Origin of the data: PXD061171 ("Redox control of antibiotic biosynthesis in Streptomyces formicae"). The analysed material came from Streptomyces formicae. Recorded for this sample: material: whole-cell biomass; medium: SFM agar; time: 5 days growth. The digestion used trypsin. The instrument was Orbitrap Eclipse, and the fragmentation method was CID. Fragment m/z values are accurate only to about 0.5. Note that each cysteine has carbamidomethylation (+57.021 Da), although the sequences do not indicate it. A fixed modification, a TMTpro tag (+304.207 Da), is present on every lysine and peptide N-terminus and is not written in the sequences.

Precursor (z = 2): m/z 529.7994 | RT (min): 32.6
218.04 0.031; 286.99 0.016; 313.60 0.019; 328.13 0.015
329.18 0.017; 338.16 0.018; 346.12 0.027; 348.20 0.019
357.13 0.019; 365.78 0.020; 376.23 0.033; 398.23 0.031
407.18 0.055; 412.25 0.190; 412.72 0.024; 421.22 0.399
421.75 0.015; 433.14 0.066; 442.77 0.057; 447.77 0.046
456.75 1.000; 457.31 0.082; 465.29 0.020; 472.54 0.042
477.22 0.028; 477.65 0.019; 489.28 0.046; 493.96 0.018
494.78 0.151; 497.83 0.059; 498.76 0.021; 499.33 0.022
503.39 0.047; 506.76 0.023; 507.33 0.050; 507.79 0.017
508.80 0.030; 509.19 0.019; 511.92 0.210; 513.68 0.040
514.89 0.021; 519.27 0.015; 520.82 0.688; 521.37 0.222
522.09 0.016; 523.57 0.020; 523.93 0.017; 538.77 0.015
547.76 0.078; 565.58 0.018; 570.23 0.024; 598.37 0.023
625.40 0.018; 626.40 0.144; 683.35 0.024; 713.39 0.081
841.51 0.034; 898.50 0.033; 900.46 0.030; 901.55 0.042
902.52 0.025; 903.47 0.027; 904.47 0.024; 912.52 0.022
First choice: ALHSQAQ
Conf.: 0.99
Close rivals: nothing close
Mods: only the fixed ones
Formula: C39[13C]7H76N12[15N]2O14
Mass error: +0.1 ppm
Intensity explained: 60%
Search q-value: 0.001
Organism: Streptomyces formicae
Peak labels: 218.04 (y2); 346.12 (y3); 376.23 (b1); 412.25 (b5-H2O++); 421.22 (b5++); 433.14 (y4); 456.75 (b6++); 489.28 (b2); 520.82 (p-H2O++); 570.23 (y5); 598.37 (a3); 626.40 (b3); 683.35 (y6); 713.39 (b4); 841.51 (b5); 912.52 (b6)